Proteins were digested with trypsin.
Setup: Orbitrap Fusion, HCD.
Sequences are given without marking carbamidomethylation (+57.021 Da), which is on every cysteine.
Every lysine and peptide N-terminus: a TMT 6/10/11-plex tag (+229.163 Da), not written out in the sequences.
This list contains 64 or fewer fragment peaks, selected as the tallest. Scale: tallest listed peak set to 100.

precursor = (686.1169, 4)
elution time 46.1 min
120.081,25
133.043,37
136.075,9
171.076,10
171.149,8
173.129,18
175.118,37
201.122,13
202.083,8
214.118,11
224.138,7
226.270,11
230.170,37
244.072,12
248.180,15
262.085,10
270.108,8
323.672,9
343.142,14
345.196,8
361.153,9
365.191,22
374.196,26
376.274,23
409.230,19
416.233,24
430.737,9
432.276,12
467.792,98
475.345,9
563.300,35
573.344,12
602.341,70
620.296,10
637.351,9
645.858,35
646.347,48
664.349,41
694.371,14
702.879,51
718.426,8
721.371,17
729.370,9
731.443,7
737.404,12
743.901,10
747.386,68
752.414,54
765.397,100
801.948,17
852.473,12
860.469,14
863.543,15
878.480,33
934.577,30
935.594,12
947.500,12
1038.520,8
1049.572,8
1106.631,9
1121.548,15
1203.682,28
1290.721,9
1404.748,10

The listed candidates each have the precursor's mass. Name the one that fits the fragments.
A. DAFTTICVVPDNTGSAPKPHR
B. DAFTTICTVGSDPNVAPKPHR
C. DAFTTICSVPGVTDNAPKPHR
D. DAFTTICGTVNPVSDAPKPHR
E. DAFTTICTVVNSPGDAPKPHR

DAFTTICTVVNSPGDAPKPHR, choice E. b and y ions matched to peaks: 14 for A, 16 for B, 14 for C, 14 for D and 23 for E.

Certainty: very high
Explained peaks: 765.397: b5, 467.792: y6++, 602.341: y9++, 747.386: b5-H2O, 752.414: y12++, 702.879: y11++, 664.349: b4, 175.118: y1, 230.170: intact tag, 133.043: imm C(cam), 645.858: y10++, 563.300: b3, 878.480: b6, 934.577: y6, 1203.682: y9, 120.081: imm F, 416.233: b2, 409.230: y3, 173.129: int TV-CO, 801.948: y13++, 1121.548: b8-H2O, 863.543: y5, 694.371: y11-NH3++, 343.142: int CTV-H2O, 860.469: b6-H2O, 201.122: int TV, 852.473: y14++, 737.404: a5, 244.072: int CT-H2O, 432.276: y5++, 214.118: int VN, 743.901: y12-NH3++, 262.085: int CT, 1404.748: y11, 637.351: y10-NH3++, 361.153: int CTV, 1106.631: y8, 1290.721: y10, 345.196: b1, 270.108: int PGD, 1038.520: b7, 202.083: int NS